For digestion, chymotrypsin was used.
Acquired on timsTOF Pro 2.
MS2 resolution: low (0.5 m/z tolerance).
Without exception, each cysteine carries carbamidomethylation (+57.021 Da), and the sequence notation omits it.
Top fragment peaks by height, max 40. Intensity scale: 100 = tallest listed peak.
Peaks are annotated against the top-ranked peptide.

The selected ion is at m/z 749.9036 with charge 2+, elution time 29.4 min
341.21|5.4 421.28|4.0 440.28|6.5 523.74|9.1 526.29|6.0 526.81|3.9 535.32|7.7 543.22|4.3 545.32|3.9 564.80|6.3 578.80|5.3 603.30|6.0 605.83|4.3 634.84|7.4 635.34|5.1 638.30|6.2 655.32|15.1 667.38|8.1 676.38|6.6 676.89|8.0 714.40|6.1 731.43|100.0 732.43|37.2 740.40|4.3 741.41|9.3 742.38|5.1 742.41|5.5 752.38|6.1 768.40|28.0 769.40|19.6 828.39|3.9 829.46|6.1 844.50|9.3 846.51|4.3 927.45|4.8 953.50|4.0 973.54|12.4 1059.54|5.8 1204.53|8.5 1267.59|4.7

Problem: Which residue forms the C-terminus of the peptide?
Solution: The residue is phenylalanine (F).

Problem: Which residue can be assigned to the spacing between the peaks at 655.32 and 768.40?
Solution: Here the gap is 113.08, a match for leucine or isoleucine (L/I) with its residue mass of 113.08.

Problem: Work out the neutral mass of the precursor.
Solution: 1497.793 Da, the result of (m/z minus 1.00728) times 2.

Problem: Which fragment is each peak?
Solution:
421.28 → y3
535.32 → y4
731.43 → y6
844.50 → y7
973.54 → y8
341.21 → b3
526.29 → b5
655.32 → b6
768.40 → b7
667.38 → b12 2+
714.40 → y6-NH3
638.30 → b6-NH3
740.40 → a7
732.43 → y6 iso1

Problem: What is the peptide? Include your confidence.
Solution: (pyro)-QKTGQEIPVNVRF - 99%

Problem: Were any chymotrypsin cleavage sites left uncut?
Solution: None.

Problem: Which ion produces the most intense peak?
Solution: m/z 731.43 is y6: the last 6 residues (PVNVRF), charge 1+.

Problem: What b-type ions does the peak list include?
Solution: b3, b5, b6, b7 and b12.